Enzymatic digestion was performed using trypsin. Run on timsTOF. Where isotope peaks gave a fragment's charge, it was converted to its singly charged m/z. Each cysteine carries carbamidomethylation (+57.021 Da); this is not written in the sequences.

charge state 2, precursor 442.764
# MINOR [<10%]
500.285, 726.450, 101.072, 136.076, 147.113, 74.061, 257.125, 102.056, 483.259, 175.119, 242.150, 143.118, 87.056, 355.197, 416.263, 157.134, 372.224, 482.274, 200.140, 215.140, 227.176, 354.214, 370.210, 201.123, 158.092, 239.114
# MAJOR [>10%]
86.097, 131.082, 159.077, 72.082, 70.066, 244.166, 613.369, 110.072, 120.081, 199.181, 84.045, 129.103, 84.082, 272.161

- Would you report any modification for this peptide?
  None to report.

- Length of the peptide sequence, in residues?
  8 residues.

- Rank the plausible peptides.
  SALIQQPK
Assignment confidence: 99%

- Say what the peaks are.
  70.066 immonium P, 84.045 immonium Q-17, 84.082 immonium K-17, 86.097 immonium L/I, 101.072 immonium Q, 129.103 y1-18, 131.082 a2, 147.113 y1, 159.077 b2, 199.181 int(LI-28), 227.176 int(LI), 242.150 int(IQ), 244.166 y2, 257.125 int(QQ), 272.161 b3, 354.214 y3-18, 355.197 y3-17, 370.210 int(IQQ), 372.224 y3, 482.274 y4-18, 483.259 y4-17, 500.285 y4, 613.369 y5, 726.450 y6

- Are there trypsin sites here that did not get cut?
  Zero.

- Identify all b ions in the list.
  b2 and b3.

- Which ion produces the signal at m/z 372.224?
  Ion y3 is the peak at m/z 372.224: the last 3 residues (QPK), charge 1+.

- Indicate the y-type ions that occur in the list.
  y1, y2, y3, y4, y5 and y6.